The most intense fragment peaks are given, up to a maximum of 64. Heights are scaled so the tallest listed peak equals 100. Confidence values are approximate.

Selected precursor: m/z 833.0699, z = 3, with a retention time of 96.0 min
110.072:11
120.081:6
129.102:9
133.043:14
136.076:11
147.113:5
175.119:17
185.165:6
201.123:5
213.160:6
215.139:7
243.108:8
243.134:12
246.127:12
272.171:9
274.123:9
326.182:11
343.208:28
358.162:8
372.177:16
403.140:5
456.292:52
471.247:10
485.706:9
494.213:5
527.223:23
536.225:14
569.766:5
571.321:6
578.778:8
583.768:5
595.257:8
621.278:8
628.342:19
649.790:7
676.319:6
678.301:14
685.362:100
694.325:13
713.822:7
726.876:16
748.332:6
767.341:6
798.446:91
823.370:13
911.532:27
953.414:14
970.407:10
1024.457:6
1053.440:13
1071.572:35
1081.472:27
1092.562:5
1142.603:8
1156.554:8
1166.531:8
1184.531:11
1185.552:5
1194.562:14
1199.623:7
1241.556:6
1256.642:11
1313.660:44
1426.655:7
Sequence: NNQHTVEM[Oxidation]TLGGGAC[Carbamidomethyl]IIGGDLPAR (99%)
Modified residues: oxidation on M8 and carbamidomethylation on C15
Monoisotopic mass: 2496.1849 Da
Cleavages seen: 19 of 23
Annotation: y1+ (175.12); y3+ (343.21); y4+ (456.29); y5+ (571.32); y6+ (628.34); y7+ (685.36); y8+ (798.45); y9+ (911.53); y10+ (1071.57); y11+ (1142.60); y12+ (1199.62); y13+ (1256.64); y14+ (1313.66); b4+ (494.21); b5+ (595.26); b6+ (694.33); b7+ (823.37); b8+ (970.41); b8++ (485.71); b9++ (536.23); b10+ (1184.53); b11+ (1241.56); b11++ (621.28); b12++ (649.79); b13++ (678.30); b14+ (1426.66); b14++ (713.82); y3-NH3+ (326.18); b6-H2O+ (676.32); b9-H2O+ (1053.44); b9-H2O++ (527.22); b10-H2O+ (1166.53); b10-H2O++ (583.77); internal TV (201.12); internal TL (215.14); internal NQ (243.11); internal C[Carbamidomethyl]I-CO (246.13); internal C[Carbamidomethyl]I (274.12); immonium H (110.07); immonium C(cam) (133.04)

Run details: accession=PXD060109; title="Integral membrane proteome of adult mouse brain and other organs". The material is from Mus musculus. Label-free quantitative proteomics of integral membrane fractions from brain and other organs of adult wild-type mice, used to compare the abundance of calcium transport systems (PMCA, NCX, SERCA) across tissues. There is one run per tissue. Sample details: genotype: wild type; material: lung; extract: integral membrane fraction (carbonate-extracted); time: adult. The protease here was trypsin.